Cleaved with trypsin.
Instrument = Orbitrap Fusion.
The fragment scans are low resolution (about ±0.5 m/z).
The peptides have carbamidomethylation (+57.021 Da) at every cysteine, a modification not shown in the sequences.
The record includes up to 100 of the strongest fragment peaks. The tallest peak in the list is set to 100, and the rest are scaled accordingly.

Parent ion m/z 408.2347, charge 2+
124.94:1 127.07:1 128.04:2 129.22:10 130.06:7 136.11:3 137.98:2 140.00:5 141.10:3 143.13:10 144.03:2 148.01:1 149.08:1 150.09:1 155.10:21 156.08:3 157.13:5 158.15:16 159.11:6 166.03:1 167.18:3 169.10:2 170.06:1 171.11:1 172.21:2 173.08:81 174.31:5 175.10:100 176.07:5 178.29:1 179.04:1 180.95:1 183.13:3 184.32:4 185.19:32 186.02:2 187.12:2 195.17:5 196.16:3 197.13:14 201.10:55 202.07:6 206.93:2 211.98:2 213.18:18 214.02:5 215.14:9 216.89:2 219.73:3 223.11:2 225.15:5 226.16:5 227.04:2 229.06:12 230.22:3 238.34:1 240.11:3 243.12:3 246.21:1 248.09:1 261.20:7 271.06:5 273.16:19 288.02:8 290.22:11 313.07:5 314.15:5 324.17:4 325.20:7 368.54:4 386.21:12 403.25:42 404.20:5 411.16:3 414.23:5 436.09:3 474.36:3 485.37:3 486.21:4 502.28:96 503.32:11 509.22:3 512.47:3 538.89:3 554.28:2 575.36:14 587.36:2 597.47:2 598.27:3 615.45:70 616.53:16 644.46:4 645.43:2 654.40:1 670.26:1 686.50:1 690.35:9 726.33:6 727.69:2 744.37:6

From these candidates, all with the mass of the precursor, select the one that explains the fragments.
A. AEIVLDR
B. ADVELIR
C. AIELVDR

A (AEIVLDR).

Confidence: firm, 99%
Matched peaks: y1+ 175.10, y2+ 290.22, y3+ 403.25, y4+ 502.28, y5+ 615.45, y6+ 744.37, b2+ 201.10, y1-H2O+ 157.13, y1-NH3+ 158.15, y2-NH3+ 273.16, y3-NH3+ 386.21, y5-H2O+ 597.47, b2-H2O+ 183.13, a2+ 173.08, y3+ M+1 404.20, y4+ M+1 503.32, y5+ M+1 616.53